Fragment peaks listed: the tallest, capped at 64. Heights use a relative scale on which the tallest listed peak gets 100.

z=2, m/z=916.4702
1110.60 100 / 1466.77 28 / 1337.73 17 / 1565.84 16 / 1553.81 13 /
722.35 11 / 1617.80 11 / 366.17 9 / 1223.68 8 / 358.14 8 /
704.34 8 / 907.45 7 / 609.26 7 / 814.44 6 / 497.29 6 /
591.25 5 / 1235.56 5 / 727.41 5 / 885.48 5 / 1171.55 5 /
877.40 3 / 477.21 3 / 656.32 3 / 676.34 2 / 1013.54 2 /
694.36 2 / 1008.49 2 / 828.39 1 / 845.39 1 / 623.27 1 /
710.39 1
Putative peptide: EHVENLPQASPEVGGLR
Match confidence: almost certain
Modifications: none
Theoretical neutral mass: 1830.9224 Da
Share of listed intensity explained: 75%
Bond coverage: 9 of 16
Observed mass: 1830.926 Da
Order not fixed by the main ion series: E1-H2, P11-R17
Fragment ions:
477.21  b4-H2O
591.25  b5-H2O
609.26  b5
694.36  a6
704.34  b6-H2O
710.39  y7-NH3
722.35  b6
727.41  y7
814.44  y8
885.48  y9
1013.54  y10
1110.60  y11
1223.68  y12
1337.73  y13
1466.77  y14
1565.84  y15

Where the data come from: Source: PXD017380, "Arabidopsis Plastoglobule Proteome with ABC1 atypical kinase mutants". The origin of the sample is Arabidopsis thaliana. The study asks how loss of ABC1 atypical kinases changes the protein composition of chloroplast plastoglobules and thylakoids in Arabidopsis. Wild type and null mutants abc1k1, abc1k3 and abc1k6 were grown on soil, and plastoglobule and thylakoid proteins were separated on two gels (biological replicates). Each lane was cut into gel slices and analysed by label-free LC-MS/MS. Recorded for this sample: strain: Col-0; time: 2.5 weeks growth; medium: soil, 16 hour photoperiod. Protein cleavage by trypsin. Instrument used: Q Exactive.